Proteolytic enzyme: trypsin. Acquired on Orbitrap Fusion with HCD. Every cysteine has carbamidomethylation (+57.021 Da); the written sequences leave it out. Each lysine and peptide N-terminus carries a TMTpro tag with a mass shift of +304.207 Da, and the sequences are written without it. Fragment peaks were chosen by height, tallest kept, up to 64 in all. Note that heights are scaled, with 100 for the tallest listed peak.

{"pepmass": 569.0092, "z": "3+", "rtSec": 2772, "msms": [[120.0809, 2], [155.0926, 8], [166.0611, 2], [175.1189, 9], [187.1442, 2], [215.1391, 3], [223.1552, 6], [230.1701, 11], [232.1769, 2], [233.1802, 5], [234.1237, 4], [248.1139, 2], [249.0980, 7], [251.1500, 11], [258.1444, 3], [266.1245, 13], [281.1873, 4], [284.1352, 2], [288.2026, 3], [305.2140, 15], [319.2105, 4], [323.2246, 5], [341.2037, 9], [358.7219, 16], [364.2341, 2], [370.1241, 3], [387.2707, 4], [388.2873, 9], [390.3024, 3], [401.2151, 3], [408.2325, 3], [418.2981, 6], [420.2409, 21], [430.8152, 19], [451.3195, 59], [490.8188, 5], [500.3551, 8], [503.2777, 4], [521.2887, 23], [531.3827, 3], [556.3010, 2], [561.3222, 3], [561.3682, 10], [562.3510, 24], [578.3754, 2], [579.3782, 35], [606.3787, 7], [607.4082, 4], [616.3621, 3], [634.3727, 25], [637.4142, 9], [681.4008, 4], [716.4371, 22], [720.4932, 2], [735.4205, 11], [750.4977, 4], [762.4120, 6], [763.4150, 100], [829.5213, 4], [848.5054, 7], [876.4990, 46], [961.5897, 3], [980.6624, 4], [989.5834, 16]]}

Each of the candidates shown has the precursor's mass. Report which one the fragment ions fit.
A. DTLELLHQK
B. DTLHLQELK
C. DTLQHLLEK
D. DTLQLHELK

DTLELLHQK (A). b and y ion matches: 11 for A, 4 for B, 4 for C and 4 for D.

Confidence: confident
Fragment matches:
mz,ion
187.1442,int TL-CO
215.1391,int TL
223.1552,int LH-CO
251.1500,int LH
266.1245,int HQ
305.2140,tag ion
358.7219,y3(2+)
364.2341,int LLH
420.2409,b1
451.3195,y1
503.2777,b2-H2O
521.2887,b2
561.3682,y2-H2O
562.3510,y2-NH3
579.3782,y2
606.3787,a3
616.3621,b3-H2O
634.3727,b3
716.4371,y3
735.4205,a4
763.4150,b4
829.5213,y4
848.5054,a5
876.4990,b5
961.5897,a6
989.5834,b6